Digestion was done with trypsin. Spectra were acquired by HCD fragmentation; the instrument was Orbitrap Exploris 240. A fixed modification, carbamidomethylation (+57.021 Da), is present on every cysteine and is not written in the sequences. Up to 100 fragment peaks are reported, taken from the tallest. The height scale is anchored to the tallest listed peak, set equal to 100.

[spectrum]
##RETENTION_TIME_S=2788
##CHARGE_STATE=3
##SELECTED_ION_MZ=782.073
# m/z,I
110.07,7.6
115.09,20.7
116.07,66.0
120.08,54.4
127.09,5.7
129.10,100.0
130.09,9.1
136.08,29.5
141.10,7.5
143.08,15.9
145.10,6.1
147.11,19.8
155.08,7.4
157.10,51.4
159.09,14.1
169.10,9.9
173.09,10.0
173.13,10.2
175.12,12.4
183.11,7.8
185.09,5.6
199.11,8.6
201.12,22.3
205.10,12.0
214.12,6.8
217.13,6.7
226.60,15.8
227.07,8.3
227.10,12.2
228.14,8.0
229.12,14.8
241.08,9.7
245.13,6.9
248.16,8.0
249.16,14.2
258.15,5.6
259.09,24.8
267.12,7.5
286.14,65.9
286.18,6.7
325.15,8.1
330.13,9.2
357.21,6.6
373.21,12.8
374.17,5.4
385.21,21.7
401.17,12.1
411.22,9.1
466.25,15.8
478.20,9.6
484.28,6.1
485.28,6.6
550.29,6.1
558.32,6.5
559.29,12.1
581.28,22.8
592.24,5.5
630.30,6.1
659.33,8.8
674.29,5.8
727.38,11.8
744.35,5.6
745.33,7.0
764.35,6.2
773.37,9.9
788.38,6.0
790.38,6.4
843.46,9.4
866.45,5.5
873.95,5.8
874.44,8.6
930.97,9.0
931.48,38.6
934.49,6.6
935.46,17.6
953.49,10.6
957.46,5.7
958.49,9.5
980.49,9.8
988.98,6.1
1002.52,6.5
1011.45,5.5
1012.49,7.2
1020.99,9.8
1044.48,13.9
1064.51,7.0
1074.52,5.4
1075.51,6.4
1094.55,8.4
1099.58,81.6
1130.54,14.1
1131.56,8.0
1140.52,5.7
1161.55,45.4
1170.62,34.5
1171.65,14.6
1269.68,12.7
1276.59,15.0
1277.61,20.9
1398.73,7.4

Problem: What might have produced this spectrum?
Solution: GVEVVNSGGFEVAPAPFEGKPEK
Confidence: very high

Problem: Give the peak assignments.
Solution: F immonium = 120.08, a2 = 129.10, y1-NH3 = 130.09, internal AP-CO = 141.10, y1 = 147.11, b2 = 157.10, internal AP = 169.10, internal PE-CO = 199.11, internal VE-CO = 201.12, internal GF = 205.10, internal VN = 214.12, internal PF-CO = 217.13, internal PE = 227.10, internal VE = 229.12, internal PF = 245.13, a3 = 258.15, b3 = 286.14, a4 = 357.21, y3 = 373.21, internal PFE = 374.17, b4 = 385.21, y8++ = 466.25, b5 = 484.28, y10++ = 550.29, y5 = 558.32, internal PFEGK = 559.29, y17++ = 873.95, y18++ = 930.97, y8 = 931.48, y19++ = 980.49, y9 = 1002.52, b11 = 1075.51, y21++ = 1094.55, y10 = 1099.58, y11 = 1170.62, y12 = 1269.68, y13 = 1398.73